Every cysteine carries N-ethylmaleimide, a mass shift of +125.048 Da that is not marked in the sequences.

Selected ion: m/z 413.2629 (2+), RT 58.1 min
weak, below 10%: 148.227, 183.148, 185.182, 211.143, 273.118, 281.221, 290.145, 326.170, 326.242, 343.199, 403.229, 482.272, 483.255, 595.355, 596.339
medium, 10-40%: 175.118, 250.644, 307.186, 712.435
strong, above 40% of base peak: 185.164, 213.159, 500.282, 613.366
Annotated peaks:
- 175.12: y1+
- 290.15: y2+
- 403.23: y3+
- 500.28: y4+
- 250.64: y4++
- 613.37: y5+
- 307.19: y5++
- 712.44: y6+
- 213.16: b2+
- 326.24: b3+
- 273.12: y2-NH3+
- 482.27: y4-H2O+
- 483.26: y4-NH3+
- 595.36: y5-H2O+
- 596.34: y5-NH3+
- 185.16: a2+
- 183.15: internal LP-CO
- 211.14: internal LP
- 326.17: internal PLD
Top hit: LVLPLDR (0.75); or IVLPLDR (0.20)
Mass alone cannot separate the I and L versions.
Precursor neutral mass: 824.511 Da

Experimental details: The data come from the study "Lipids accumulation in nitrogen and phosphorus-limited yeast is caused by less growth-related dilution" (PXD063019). The study's record names Yarrowia lipolytica and Rhodotorula toruloides. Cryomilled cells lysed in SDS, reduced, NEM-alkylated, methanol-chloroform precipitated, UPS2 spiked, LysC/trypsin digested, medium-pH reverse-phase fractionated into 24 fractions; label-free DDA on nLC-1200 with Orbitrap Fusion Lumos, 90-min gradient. Conditions of this sample: strain: IFO0880; material: cells; method: label-free data-dependent acquisition, Orbitrap Fusion Lumos. Digest: trypsin. The fragments were produced by HCD.